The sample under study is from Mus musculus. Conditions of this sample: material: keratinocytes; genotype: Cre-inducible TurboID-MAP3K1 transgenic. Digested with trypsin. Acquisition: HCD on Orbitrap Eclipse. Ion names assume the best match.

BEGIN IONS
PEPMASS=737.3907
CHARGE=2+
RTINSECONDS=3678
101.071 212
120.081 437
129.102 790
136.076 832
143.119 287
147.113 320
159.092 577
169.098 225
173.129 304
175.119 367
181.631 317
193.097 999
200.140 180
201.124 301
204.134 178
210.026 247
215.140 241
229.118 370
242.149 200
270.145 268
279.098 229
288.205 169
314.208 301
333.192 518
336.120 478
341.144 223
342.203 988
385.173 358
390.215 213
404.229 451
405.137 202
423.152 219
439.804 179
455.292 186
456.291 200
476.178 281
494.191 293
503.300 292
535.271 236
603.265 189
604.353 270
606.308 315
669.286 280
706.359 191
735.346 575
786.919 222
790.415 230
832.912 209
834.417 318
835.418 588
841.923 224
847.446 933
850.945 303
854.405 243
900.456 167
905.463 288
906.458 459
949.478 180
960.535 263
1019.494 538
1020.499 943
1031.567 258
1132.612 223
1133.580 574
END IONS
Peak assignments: 175.119: y_1 +R, 288.205: y_2 +I, 535.271: y_4 +SC[+57.0215], 606.308: y_5 +A, 735.346: y_6 +E, 834.417: y_7 +V, 905.463: y_8 +A, 1019.494: y_9 +N, 229.118: b_2 +[+27.9949]-SL, 342.203: b_3 +L, 455.292: b_4 +I, 201.124: a_2, 314.208: a_3
Call: [+27.9949]-SLLINAVEASC[+57.0215]IR
Probability: 75%
Competing matches: S[+27.9949]LLINAVEASC[+57.0215]IR [15%]
The site of the modification is ambiguous.